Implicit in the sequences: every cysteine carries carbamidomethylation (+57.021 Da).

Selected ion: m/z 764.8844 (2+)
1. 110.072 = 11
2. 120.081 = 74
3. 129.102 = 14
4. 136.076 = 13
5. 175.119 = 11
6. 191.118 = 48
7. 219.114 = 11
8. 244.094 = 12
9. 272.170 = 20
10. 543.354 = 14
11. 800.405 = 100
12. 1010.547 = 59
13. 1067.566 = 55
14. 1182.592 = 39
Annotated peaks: 175.119 y1 +R | 272.170 y2 +P | 800.405 y7 | 1010.547 y9 +PL | 1067.566 y10 +G | 1182.592 y11 +D | 219.114 b2 +AF | 191.118 a2 | 244.094 internal QD | 120.081 imm. F
Top hit: AFQDGPLPSGWTPR, probability 0.99
Mass error: +4.7 ppm | Matched intensity: 89% | Bonds covered: 7 of 13 | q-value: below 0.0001 | Measured neutral mass: 1527.754 Da | Order not fixed by the main ion series: A1-F2, P6-L7, P8-T12

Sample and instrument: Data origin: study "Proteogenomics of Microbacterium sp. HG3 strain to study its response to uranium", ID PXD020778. Organism(s): Microbacterium sp. Recorded for this sample: strain: HG3. The digest was prepared with trypsin. The instrument in this experiment was Q Exactive HF.